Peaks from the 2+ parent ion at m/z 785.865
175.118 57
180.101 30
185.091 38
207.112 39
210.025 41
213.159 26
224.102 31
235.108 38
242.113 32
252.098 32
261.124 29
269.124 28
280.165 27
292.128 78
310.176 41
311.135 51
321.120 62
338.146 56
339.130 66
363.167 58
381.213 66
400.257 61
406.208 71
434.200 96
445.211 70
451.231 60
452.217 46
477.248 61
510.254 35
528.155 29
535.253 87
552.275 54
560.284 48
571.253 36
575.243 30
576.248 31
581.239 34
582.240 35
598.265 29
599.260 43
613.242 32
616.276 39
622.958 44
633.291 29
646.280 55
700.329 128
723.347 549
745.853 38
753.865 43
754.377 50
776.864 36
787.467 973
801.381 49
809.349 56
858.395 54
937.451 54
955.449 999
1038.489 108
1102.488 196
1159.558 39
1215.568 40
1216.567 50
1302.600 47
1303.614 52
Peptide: NGPSLM[Oxidation]PGGSFEAYK (confident, 99%)
Mods: oxidation on M6; Calculated monoisotopic mass: 1569.7133 Da; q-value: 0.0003; Measured neutral mass: 1569.715 Da; Order not fixed by the main ion series: N1-G2, G9-F11, Y14-K15
What each peak is: 310.176 [y2+]; 381.213 [y3+]; 510.254 [y4+]; 801.381 [y7+]; 858.395 [y8+]; 955.449 [y9+]; 1102.488 [y10+]; 1215.568 [y11+]; 1302.600 [y12+]; 700.329 [y13++]; 269.124 [b3+]; 616.276 [b6+]; 1038.489 [y10-CH4SO+]; 252.098 [b3-NH3+]; 338.146 [b4-H2O+]; 339.130 [b4-NH3+]; 451.231 [b5-H2O+]; 452.217 [b5-NH3+]; 552.275 [b6-CH4SO+]; 598.265 [b6-H2O+]; 753.865 [precursor-CH4SO++]; 776.864 [precursor-H2O++]; 224.102 [GPS-H2O internal]; 242.113 [GPS internal]; 292.128 [GSF internal]; 445.211 [PSLM[Oxidation] internal]; 575.243 [PGGSFE internal]; 1216.567 [y11+ isotope]; 1303.614 [y12+ isotope]

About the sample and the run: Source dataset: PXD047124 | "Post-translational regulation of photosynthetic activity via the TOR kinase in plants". Species sampled: Nicotiana benthamiana. Conditions of this sample: material: leaf; treatment: biotin labelling; time: 2 h; extract: streptavidin enrichment of biotinylated proteins. Digested with trypsin. Fragmentation by HCD; spectra measured on Q Exactive.